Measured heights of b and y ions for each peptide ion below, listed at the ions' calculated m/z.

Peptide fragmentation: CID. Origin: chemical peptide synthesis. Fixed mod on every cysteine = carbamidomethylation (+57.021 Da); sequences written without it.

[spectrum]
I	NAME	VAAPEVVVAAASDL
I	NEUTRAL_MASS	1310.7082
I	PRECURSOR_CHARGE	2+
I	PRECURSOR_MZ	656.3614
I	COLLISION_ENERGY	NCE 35
m/z | 相対強度 | 帰属
:-: | :-: | :-:
242.150 | 4.90 | b(3)
247.129 | 7.23 | y(2)
334.161 | 13.06 | y(3)
339.203 | 1.26 | b(4)
405.198 | 27.86 | y(4)
468.245 | 8.54 | b(5)
476.235 | 19.42 | y(5)
547.272 | 52.98 | y(6)
567.314 | 52.44 | b(6)
646.341 | 100.00 | y(7)
666.382 | 70.51 | b(7)
745.409 | 32.69 | y(8)
765.451 | 58.06 | b(8)
836.488 | 25.02 | b(9)
844.477 | 3.94 | y(9)
907.525 | 41.41 | b(10)
973.520 | 0.38 | y(10)
978.562 | 30.18 | b(11)
1065.594 | 6.63 | b(12)
1070.573 | 14.34 | y(11)
1141.610 | 0.18 | y(12)
1180.621 | 6.69 | b(13)
1212.647 | 0.46 | y(13)

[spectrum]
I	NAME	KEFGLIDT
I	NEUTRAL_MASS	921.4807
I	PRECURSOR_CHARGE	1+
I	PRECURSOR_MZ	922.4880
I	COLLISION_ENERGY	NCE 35
m/z | 相対強度 | 帰属
:-: | :-: | :-:
258.145 | 0.53 | b(2)
348.177 | 0.60 | y(3)
405.213 | 4.89 | b(3)
461.261 | 0.46 | y(4)
462.235 | 2.46 | b(4)
518.282 | 2.24 | y(5)
575.319 | 22.75 | b(5)
665.350 | 9.01 | y(6)
688.403 | 63.57 | b(6)
794.393 | 4.74 | y(7)
803.430 | 100.00 | b(7)

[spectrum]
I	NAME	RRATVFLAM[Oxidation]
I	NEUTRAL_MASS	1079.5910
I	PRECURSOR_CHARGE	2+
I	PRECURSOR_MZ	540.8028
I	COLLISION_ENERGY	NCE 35
m/z | 相対強度 | 帰属
:-: | :-: | :-:
166.053 | 16.88 | y(1)
237.090 | 10.03 | y(2)
243.151 | 0.70 | b(4)++
292.685 | 1.06 | b(5)++
313.210 | 5.00 | b(2)
350.174 | 3.75 | y(3)
366.219 | 11.77 | b(6)++
384.247 | 2.65 | b(3)
422.761 | 39.06 | b(7)++
458.280 | 100.00 | b(8)++
485.294 | 0.81 | b(4)
497.243 | 5.78 | y(4)
584.363 | 3.57 | b(5)
596.311 | 1.35 | y(5)
697.359 | 1.67 | y(6)
731.431 | 2.93 | b(6)
768.396 | 4.05 | y(7)
844.515 | 4.02 | b(7)
915.552 | 28.00 | b(8)
924.497 | 1.31 | y(8)

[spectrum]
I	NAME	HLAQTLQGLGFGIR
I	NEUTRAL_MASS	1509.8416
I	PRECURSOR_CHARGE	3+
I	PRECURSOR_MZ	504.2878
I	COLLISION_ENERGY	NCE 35
m/z | 相対強度 | 帰属
:-: | :-: | :-:
173.116 | 0.06 | y(3)++
175.119 | 3.89 | y(1)
246.650 | 0.17 | y(4)++
251.150 | 0.72 | b(2)
275.161 | 0.44 | y(5)++
276.150 | 2.02 | b(5)++
288.203 | 5.93 | y(2)
322.187 | 0.27 | b(3)
331.703 | 4.79 | y(6)++
332.692 | 34.01 | b(6)++
345.224 | 17.14 | y(3)
360.214 | 6.16 | y(7)++
396.722 | 16.59 | b(7)++
424.243 | 30.08 | y(8)++
425.233 | 15.93 | b(8)++
450.246 | 2.89 | b(4)
480.785 | 2.91 | y(9)++
481.775 | 100.00 | b(9)++
492.293 | 30.96 | y(4)
510.285 | 2.95 | b(10)++
531.309 | 0.62 | y(10)++
549.314 | 85.94 | y(5)
551.294 | 18.55 | b(5)
583.819 | 23.07 | b(11)++
595.338 | 0.26 | y(11)++
612.330 | 16.54 | b(12)++
630.857 | 0.50 | y(12)++
662.398 | 6.18 | y(6)
664.378 | 15.70 | b(6)
668.872 | 14.78 | b(13)++
687.399 | 0.22 | y(13)++
719.420 | 31.98 | y(7)
792.436 | 5.25 | b(7)
847.478 | 35.64 | y(8)
849.458 | 10.52 | b(8)
962.542 | 0.41 | b(9)
1019.563 | 0.90 | b(10)

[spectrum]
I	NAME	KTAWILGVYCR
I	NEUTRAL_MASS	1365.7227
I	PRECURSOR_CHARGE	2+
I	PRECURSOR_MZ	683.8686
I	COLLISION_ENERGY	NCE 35
m/z | 相対強度 | 帰属
:-: | :-: | :-:
230.150 | 3.23 | b(2)
301.187 | 2.50 | b(3)
335.150 | 4.23 | y(2)
357.221 | 0.82 | b(6)++
384.197 | 0.80 | y(6)++
435.266 | 0.71 | b(8)++
440.739 | 1.02 | y(7)++
487.266 | 7.73 | b(4)
498.213 | 31.45 | y(3)
533.779 | 2.05 | y(8)++
569.297 | 2.86 | y(9)++
596.813 | 0.38 | b(10)++
597.281 | 12.37 | y(4)
600.350 | 30.83 | b(5)
654.303 | 100.00 | y(5)
713.434 | 34.96 | b(6)
767.387 | 87.79 | y(6)
770.456 | 5.24 | b(7)
869.524 | 18.38 | b(8)
880.471 | 60.01 | y(7)
1032.588 | 5.80 | b(9)
1066.550 | 33.45 | y(8)
1137.587 | 42.43 | y(9)
1192.618 | 4.87 | b(10)
1238.635 | 49.90 | y(10)

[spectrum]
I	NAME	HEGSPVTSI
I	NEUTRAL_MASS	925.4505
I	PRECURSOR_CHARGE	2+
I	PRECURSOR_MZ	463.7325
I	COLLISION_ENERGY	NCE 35
m/z | 相対強度 | 帰属
:-: | :-: | :-:
132.102 | 1.75 | y(1)
219.134 | 57.13 | y(2)
254.611 | 0.31 | b(5)++
267.109 | 0.60 | b(2)
304.145 | 1.50 | b(6)++
320.182 | 58.11 | y(3)
324.130 | 0.19 | b(3)
354.669 | 10.56 | b(7)++
398.185 | 24.74 | b(8)++
411.162 | 11.22 | b(4)
419.250 | 0.71 | y(4)
508.215 | 0.56 | b(5)
516.303 | 11.18 | y(5)
603.335 | 0.18 | y(6)
607.283 | 93.80 | b(6)
660.356 | 0.36 | y(7)
708.331 | 100.00 | b(7)
789.399 | 0.27 | y(8)
795.363 | 52.49 | b(8)

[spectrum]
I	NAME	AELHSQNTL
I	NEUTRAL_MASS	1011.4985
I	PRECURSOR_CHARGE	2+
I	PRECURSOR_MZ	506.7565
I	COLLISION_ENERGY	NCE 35
m/z | 相対強度 | 帰属
:-: | :-: | :-:
201.087 | 5.56 | b(2)
226.119 | 0.04 | b(4)++
233.150 | 11.30 | y(2)
314.171 | 1.59 | b(3)
333.664 | 0.10 | b(6)++
347.193 | 4.16 | y(3)
390.685 | 1.80 | b(7)++
406.717 | 0.99 | y(7)++
441.209 | 100.00 | b(8)++
451.230 | 8.91 | b(4)
471.238 | 0.85 | y(8)++
475.251 | 15.19 | y(4)
538.262 | 1.95 | b(5)
562.283 | 5.29 | y(5)
666.321 | 14.64 | b(6)
699.342 | 2.42 | y(6)
780.363 | 21.97 | b(7)
812.426 | 7.35 | y(7)
881.411 | 17.66 | b(8)
941.469 | 0.10 | y(8)

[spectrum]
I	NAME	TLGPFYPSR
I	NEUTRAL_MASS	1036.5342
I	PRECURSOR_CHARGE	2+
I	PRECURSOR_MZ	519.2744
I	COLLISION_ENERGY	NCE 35
m/z | 相対強度 | 帰属
:-: | :-: | :-:
175.119 | 0.65 | y(1)
215.139 | 21.53 | b(2)
262.151 | 0.50 | y(2)
272.160 | 6.71 | b(3)
335.171 | 1.20 | y(5)++
359.204 | 20.83 | y(3)
369.213 | 0.27 | b(4)
383.698 | 24.94 | y(6)++
412.208 | 100.00 | y(7)++
468.751 | 3.23 | y(8)++
522.267 | 0.78 | y(4)
669.336 | 4.08 | y(5)
679.345 | 8.27 | b(6)
766.388 | 17.58 | y(6)
776.398 | 0.27 | b(7)
823.410 | 96.39 | y(7)
863.430 | 0.30 | b(8)
936.494 | 0.17 | y(8)

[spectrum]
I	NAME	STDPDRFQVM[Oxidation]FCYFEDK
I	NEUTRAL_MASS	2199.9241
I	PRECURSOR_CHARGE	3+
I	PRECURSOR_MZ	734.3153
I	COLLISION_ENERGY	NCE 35
m/z | 相対強度 | 帰属
:-: | :-: | :-:
262.140 | 4.49 | y(2)
304.114 | 6.34 | b(3)
351.161 | 0.81 | y(5)++
391.182 | 4.01 | y(3)
401.167 | 0.76 | b(4)
410.185 | 0.53 | b(7)++
474.215 | 7.22 | b(8)++
504.710 | 5.22 | y(7)++
516.194 | 3.36 | b(5)
523.749 | 13.26 | b(9)++
538.251 | 7.27 | y(4)
578.228 | 11.11 | y(8)++
597.266 | 19.19 | b(10)++
627.762 | 14.95 | y(9)++
670.801 | 8.56 | b(11)++
672.295 | 21.88 | b(6)
691.791 | 5.25 | y(10)++
701.314 | 13.11 | y(5)
750.816 | 3.00 | b(12)++
765.326 | 4.56 | y(11)++
819.363 | 2.37 | b(7)
832.348 | 6.32 | b(13)++
843.376 | 7.49 | y(12)++
861.345 | 9.49 | y(6)
900.890 | 2.07 | y(13)++
905.882 | 4.50 | b(14)++
947.422 | 5.99 | b(8)
949.416 | 100.00 | y(14)++
970.403 | 7.33 | b(15)++
1008.413 | 71.63 | y(7)
1027.917 | 10.75 | b(16)++
1046.490 | 6.14 | b(9)
1057.453 | 1.52 | y(16)++
1155.448 | 9.83 | y(8)
1193.526 | 2.42 | b(10)
1254.517 | 3.75 | y(9)
1340.594 | 0.35 | b(11)
1382.576 | 0.10 | y(10)
1500.625 | 0.27 | b(12)

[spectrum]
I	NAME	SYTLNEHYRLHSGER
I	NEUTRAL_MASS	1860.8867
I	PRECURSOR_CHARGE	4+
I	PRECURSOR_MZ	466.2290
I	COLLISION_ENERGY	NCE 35
m/z | 相対強度 | 帰属
:-: | :-: | :-:
175.119 | 0.29 | y(1)
181.095 | 0.03 | y(3)++
233.458 | 0.14 | y(6)+++
251.103 | 7.89 | b(2)
285.491 | 0.04 | y(7)+++
293.141 | 0.10 | y(5)++
304.162 | 0.16 | y(2)
339.846 | 0.20 | y(8)+++
352.150 | 0.84 | b(3)
361.183 | 0.52 | y(3)
385.532 | 1.96 | y(9)+++
448.215 | 1.86 | y(4)
466.560 | 0.35 | y(11)+++
472.234 | 0.10 | b(11)+++
504.255 | 9.16 | y(12)+++
504.725 | 9.16 | b(8)++
509.265 | 2.40 | y(8)++
520.251 | 0.32 | b(13)+++
537.938 | 100.00 | y(13)+++
563.266 | 0.36 | b(14)+++
577.794 | 1.70 | y(9)++
579.277 | 0.22 | b(5)
582.775 | 0.48 | b(9)++
585.274 | 0.65 | y(5)
592.292 | 3.55 | y(14)+++
639.317 | 0.14 | b(10)++
642.316 | 1.26 | y(10)++
698.358 | 0.08 | y(6)
699.337 | 1.78 | y(11)++
707.847 | 0.16 | b(11)++
708.320 | 0.06 | b(6)
751.363 | 0.02 | b(12)++
755.879 | 0.14 | y(12)++
845.379 | 0.10 | b(7)

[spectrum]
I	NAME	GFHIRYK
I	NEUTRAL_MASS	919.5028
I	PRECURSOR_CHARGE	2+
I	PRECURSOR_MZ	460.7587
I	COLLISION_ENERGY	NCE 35
m/z | 相対強度 | 帰属
:-: | :-: | :-:
147.113 | 2.65 | y(1)
205.097 | 2.35 | b(2)
228.124 | 0.08 | b(4)++
290.184 | 0.39 | y(4)++
306.174 | 3.35 | b(5)++
310.176 | 9.34 | y(2)
342.156 | 26.17 | b(3)
358.714 | 100.00 | y(5)++
387.706 | 2.89 | b(6)++
432.248 | 8.48 | y(6)++
455.240 | 3.07 | b(4)
466.277 | 10.27 | y(3)
579.361 | 45.39 | y(4)
611.341 | 8.99 | b(5)
716.420 | 13.32 | y(5)
774.405 | 7.50 | b(6)